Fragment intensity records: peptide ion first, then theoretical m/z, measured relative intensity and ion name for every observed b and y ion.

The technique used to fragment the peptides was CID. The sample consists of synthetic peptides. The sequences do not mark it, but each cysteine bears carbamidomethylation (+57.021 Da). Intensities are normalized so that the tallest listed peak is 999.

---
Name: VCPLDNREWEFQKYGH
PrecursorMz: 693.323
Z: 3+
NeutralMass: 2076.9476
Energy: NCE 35
msms:
  - {peak_mz: 260.106, ab: 100, annotation: "b2"}
  - {peak_mz: 504.257, ab: 10, annotation: "y4"}
  - {peak_mz: 547.756, ab: 10, annotation: "y8++"}
  - {peak_mz: 585.270, ab: 10, annotation: "b5"}
  - {peak_mz: 632.315, ab: 10, annotation: "y5"}
  - {peak_mz: 650.293, ab: 10, annotation: "b10++"}
  - {peak_mz: 747.350, ab: 50, annotation: "y11++"}
  - {peak_mz: 779.383, ab: 20, annotation: "y6"}
  - {peak_mz: 787.856, ab: 10, annotation: "b12++"}
  - {peak_mz: 804.863, ab: 40, annotation: "y12++"}
  - {peak_mz: 861.405, ab: 30, annotation: "y13++"}
  - {peak_mz: 908.426, ab: 10, annotation: "y7"}
  - {peak_mz: 909.932, ab: 999, annotation: "y14++"}
  - {peak_mz: 961.946, ab: 30, annotation: "b15++"}

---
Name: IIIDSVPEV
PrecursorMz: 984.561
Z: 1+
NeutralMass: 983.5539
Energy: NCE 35
msms:
  - {peak_mz: 340.259, ab: 10, annotation: "b3"}
  - {peak_mz: 344.182, ab: 80, annotation: "y3"}
  - {peak_mz: 443.250, ab: 10, annotation: "y4"}
  - {peak_mz: 455.286, ab: 40, annotation: "b4"}
  - {peak_mz: 530.282, ab: 20, annotation: "y5"}
  - {peak_mz: 542.318, ab: 40, annotation: "b5"}
  - {peak_mz: 641.387, ab: 999, annotation: "b6"}
  - {peak_mz: 738.440, ab: 10, annotation: "b7"}
  - {peak_mz: 758.393, ab: 30, annotation: "y7"}
  - {peak_mz: 867.482, ab: 120, annotation: "b8"}

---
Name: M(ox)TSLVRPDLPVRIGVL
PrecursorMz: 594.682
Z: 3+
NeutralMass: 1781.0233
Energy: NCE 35
msms:
  - {peak_mz: 231.170, ab: 48, annotation: "y2"}
  - {peak_mz: 249.090, ab: 143, annotation: "b2"}
  - {peak_mz: 336.122, ab: 48, annotation: "b3"}
  - {peak_mz: 352.692, ab: 24, annotation: "b6++"}
  - {peak_mz: 377.253, ab: 428, annotation: "y7++"}
  - {peak_mz: 401.276, ab: 24, annotation: "y4"}
  - {peak_mz: 449.206, ab: 166, annotation: "b4"}
  - {peak_mz: 458.731, ab: 48, annotation: "b8++"}
  - {peak_mz: 515.273, ab: 214, annotation: "b9++"}
  - {peak_mz: 539.835, ab: 119, annotation: "y10++"}
  - {peak_mz: 548.275, ab: 48, annotation: "b5"}
  - {peak_mz: 557.377, ab: 95, annotation: "y5"}
  - {peak_mz: 563.800, ab: 48, annotation: "b10++"}
  - {peak_mz: 617.885, ab: 404, annotation: "y11++"}
  - {peak_mz: 656.445, ab: 48, annotation: "y6"}
  - {peak_mz: 667.419, ab: 785, annotation: "y12++"}
  - {peak_mz: 704.376, ab: 48, annotation: "b6"}
  - {peak_mz: 723.961, ab: 690, annotation: "y13++"}
  - {peak_mz: 747.927, ab: 48, annotation: "b13++"}
  - {peak_mz: 753.498, ab: 357, annotation: "y7"}
  - {peak_mz: 767.477, ab: 999, annotation: "y14++"}
  - {peak_mz: 776.437, ab: 71, annotation: "b14++"}
  - {peak_mz: 801.429, ab: 24, annotation: "b7"}
  - {peak_mz: 818.001, ab: 166, annotation: "y15++"}
  - {peak_mz: 825.972, ab: 309, annotation: "b15++"}
  - {peak_mz: 866.582, ab: 95, annotation: "y8"}
  - {peak_mz: 1029.540, ab: 48, annotation: "b9"}
  - {peak_mz: 1078.662, ab: 48, annotation: "y10"}